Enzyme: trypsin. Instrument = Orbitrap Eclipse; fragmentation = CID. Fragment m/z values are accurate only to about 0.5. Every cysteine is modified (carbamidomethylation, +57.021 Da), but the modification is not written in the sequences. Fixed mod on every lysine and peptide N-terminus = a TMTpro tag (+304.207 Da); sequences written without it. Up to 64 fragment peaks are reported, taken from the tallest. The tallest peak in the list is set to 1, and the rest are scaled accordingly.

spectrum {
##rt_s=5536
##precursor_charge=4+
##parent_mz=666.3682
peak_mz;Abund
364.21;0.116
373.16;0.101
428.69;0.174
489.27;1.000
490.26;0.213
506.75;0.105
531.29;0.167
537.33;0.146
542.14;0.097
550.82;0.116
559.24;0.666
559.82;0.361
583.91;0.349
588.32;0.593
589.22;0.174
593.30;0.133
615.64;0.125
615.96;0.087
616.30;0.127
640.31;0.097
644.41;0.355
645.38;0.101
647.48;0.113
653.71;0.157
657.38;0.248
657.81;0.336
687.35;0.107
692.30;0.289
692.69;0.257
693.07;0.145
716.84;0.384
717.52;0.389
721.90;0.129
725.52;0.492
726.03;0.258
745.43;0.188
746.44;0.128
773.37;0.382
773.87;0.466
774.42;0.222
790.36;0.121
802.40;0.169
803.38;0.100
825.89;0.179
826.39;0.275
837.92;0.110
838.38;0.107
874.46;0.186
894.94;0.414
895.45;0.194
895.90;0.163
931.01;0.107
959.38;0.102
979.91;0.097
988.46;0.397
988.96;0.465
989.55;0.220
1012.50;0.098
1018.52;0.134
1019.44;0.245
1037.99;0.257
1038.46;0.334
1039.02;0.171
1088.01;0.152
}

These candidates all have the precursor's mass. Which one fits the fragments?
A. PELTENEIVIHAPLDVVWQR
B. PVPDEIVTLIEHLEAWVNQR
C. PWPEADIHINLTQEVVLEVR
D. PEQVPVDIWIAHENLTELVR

Choice A, PELTENEIVIHAPLDVVWQR. Series b and y, matched ions: 24 for A, 2 for B, 6 for C and 2 for D.

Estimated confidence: 0.99
Ions assigned:
mz,ion
489.27,y3
588.32,y4
687.35,y5
802.40,y6
1012.50,y8
506.75,y8(2+)
716.84,y12(2+)
773.87,y13(2+)
837.92,y14(2+)
894.94,y15(2+)
531.29,b2
644.41,b3
745.43,b4
721.90,b10(2+)
790.36,b11(2+)
825.89,b12(2+)
931.01,b14(2+)
988.96,b15(2+)
1038.46,b16(2+)
874.46,b5 or b13(2+)
490.26,y3 iso1
589.22,y4 iso1
645.38,b3 iso1
803.38,y6 iso1